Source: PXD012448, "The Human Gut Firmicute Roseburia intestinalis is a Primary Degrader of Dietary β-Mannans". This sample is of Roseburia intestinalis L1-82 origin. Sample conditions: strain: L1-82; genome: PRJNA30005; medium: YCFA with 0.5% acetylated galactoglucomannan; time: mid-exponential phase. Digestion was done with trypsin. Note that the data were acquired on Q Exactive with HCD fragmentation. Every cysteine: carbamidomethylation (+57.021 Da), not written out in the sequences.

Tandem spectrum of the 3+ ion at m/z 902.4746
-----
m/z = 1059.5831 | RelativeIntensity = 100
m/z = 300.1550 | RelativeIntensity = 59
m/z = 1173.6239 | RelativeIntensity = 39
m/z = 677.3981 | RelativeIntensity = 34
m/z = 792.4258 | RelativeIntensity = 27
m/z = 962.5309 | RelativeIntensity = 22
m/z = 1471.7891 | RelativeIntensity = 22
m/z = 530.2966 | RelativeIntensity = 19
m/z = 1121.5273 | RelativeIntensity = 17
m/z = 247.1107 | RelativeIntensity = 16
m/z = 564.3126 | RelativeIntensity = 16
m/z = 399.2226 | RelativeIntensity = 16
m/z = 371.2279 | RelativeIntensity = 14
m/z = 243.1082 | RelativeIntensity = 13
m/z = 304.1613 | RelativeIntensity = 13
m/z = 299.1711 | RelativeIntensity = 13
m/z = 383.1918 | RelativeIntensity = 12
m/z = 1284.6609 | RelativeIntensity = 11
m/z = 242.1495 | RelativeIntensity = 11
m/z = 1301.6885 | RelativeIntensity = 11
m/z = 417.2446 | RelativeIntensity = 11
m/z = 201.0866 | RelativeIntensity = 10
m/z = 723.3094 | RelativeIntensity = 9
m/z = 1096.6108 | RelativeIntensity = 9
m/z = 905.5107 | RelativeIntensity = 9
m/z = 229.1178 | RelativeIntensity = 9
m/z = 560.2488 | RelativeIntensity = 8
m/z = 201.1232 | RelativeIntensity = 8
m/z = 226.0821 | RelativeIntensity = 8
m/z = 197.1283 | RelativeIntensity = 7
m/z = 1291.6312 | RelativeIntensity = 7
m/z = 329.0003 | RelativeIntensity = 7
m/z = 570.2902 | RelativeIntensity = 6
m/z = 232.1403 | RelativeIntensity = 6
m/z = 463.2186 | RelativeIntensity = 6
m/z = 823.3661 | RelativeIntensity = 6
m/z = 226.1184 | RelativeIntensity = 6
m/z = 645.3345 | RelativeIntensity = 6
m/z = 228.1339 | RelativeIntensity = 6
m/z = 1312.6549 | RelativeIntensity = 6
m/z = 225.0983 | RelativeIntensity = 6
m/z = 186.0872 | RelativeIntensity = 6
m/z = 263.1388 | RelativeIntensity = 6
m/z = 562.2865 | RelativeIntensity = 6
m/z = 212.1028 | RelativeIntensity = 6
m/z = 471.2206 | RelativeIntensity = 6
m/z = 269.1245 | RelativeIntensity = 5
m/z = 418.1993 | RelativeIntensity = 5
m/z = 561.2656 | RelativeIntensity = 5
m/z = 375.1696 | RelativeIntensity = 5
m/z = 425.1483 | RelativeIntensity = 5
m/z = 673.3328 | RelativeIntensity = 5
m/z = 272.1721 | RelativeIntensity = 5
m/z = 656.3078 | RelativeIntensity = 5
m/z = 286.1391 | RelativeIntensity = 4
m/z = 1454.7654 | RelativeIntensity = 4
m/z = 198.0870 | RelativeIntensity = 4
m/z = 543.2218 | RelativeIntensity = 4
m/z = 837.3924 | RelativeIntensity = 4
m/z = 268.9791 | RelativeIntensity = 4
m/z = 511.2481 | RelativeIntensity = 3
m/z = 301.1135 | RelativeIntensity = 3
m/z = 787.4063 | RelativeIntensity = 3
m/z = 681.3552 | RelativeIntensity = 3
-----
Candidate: VAEVYGGM(ox)LNAIGLQNPGIDLFIER
Confidence: 99%
Elemental formula: C121H193N31O37S | Explained intensity: 79% | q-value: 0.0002 | Protein match: Dihydroorotate dehydrogenase (pyrD, C7G705) | Protein positions: 59-83 | Species: Roseburia intestinalis | Precursor neutral mass: 2704.402 Da | Residues the ladder does not order: V1-E3, G6-M8, L9-A11, E24-R25
Fragment matches: 304.16 [y2]; 417.24 [y3]; 564.31 [y4]; 677.40 [y5]; 792.43 [y6]; 905.51 [y7]; 962.53 [y8]; 1059.58 [y9]; 530.30 [y9++]; 1173.62 [y10]; 1301.69 [y11]; 1471.79 [y13]; 300.16 [b3]; 399.22 [b4]; 562.29 [b5]; 823.37 [b8]; 1121.53 [b11]; 1291.63 [b13]; 1284.66 [y11-NH3]; 1454.77 [y13-NH3]; 371.23 [a4]; 186.09 [int(NA)]; 201.09 [int(AE)]; 201.12 [int(EV-CO)]; 212.10 [int(NP)]; 228.13 [int(LN)]; 229.12 [int(EV)]; 242.15 [int(LQ)]; 243.11 [int(QN)]; 263.14 [int(VY)]; 269.12 [int(NPG)]; 286.14 [int(GID)]; 299.17 [int(LNA)]; 375.17 [int(M(ox)LN)]; 383.19 [int(PGID)]; 425.15 [int(YGGM(ox))]; 463.22 [int(AEVY)]